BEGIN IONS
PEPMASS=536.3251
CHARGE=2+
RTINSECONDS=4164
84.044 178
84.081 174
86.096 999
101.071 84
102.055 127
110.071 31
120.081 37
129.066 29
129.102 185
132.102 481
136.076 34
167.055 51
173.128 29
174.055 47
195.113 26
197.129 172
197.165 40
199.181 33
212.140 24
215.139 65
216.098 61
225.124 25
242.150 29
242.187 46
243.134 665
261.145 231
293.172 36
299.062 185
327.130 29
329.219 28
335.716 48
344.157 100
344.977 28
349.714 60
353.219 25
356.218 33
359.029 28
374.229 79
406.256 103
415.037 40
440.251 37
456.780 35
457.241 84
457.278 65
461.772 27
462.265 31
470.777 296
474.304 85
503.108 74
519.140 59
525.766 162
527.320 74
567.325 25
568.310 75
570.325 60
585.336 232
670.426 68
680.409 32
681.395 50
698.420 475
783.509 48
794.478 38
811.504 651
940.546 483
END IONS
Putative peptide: KLSQQILEL
Conf.: 99%
Alternatives: none found
Chemical formula: C48H86N12O15; Mass error: +1.9 ppm; Matched intensity: 79%; Bond coverage: 7 of 8; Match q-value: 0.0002; From protein: Poly(A) RNA polymerase GLD2 (TENT2, Q6PIY7); Protein's organism: Homo sapiens; Precursor neutral mass: 1070.636 Da
Fragment ions:
84.044: imm(E-H2O)
84.081: imm(K-NH3)
86.096: imm(L/I)
101.071: imm(Q)
102.055: imm(E)
132.102: y1
216.098: SQ internal
242.150: QI internal
242.187: b2
243.134: y2-H2O
261.145: y2
293.172: b5 2+
329.219: b3
344.157: SQQ internal
349.714: b6 2+
356.218: y3-H2O
374.229: y3
406.256: b7 2+
440.251: b4-NH3
457.241: LSQQ internal
457.278: b4
461.772: b8-H2O 2+
462.265: b8-NH3 2+
470.777: b8 2+
527.320: parent-H2O 2+
567.325: b5-H2O
568.310: b5-NH3
585.336: b5
670.426: a6
680.409: b6-H2O
681.395: b6-NH3
698.420: b6
783.509: a7
794.478: b7-NH3
811.504: b7
940.546: b8

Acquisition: Organism of origin: Homo sapiens. The sample: run type: fraction series; strain: SK-N-MC expressing HLA-A*02:01; material: cells; health: Ewing sarcoma; treatment: interferon gamma; dose: 100 IU/mL; time: 24 h; extract: HLA class I peptides (bb7.2 immunoprecipitation); fraction: 5. The samples were not digested with a protease. Data were collected with HCD fragmentation on Orbitrap Fusion.